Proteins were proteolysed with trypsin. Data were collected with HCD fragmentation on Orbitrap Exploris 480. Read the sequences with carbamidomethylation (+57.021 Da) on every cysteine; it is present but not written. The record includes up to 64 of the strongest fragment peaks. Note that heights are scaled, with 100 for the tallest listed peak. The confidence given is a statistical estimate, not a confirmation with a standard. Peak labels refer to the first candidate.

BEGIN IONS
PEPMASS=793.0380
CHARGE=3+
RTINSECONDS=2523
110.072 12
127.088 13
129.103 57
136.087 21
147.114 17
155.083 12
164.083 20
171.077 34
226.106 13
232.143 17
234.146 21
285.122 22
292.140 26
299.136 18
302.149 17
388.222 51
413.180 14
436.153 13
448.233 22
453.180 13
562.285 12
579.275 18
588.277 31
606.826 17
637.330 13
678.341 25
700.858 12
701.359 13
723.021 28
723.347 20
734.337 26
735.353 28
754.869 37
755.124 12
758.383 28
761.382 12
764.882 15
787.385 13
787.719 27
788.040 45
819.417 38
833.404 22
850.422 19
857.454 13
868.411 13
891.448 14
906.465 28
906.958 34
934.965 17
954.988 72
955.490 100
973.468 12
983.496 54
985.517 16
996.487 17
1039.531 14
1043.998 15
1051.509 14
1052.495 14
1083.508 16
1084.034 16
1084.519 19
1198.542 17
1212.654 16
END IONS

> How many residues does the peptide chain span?
The peptide has 22 residues.

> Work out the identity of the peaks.
y(1) 147.114, y(2) 234.146, y(5) 562.285, y(7) 734.337, y(8) 833.404, y(10) 1083.508, y(11) 1198.542, b(1) 164.083, b(2) 292.140, b(4) 448.233, b(5) 579.275, b(6) 678.341, y(1)-H2O 129.103, a(1) 136.087, Imm-H 110.072, y(10)+i 1084.519

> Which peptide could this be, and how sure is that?
[+26.0157]-HQGVMVGMGQKDSYVGDEAQSK
Probability correct: 0.85
Competing matches: anything else, probability 0.15

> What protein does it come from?
Actin alpha cardiac muscle 1 (ACTC1, L7MZF2, Anolis carolinensis), residues 90 to 111; number of other genes with the same peptide: 14.

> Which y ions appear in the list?
y1, y2, y5, y7, y8, y10 and y11.

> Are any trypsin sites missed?
Uncut after K11; total 1.